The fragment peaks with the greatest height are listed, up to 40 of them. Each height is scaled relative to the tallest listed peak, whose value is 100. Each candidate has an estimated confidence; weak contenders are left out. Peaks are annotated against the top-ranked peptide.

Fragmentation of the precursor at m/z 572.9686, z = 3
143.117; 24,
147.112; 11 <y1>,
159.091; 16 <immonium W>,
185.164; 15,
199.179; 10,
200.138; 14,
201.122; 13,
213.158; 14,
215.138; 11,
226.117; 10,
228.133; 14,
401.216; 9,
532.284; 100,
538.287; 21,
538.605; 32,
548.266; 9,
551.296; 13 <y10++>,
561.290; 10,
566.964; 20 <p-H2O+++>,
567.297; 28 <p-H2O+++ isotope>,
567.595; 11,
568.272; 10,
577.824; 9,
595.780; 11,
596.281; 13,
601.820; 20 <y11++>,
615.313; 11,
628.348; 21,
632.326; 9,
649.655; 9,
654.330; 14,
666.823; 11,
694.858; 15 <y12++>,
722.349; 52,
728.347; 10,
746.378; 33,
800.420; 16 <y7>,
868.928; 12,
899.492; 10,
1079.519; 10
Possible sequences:
1. QSIWTSTISSH[Carbamidomethyl]LATK [35%]
2. none of these [65%]
Precursor neutral mass: 1715.884 Da

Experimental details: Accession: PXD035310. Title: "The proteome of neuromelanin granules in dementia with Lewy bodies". Source species: Homo sapiens. The digest was prepared with trypsin. Fragmentation: HCD; instrument: Orbitrap Fusion Lumos.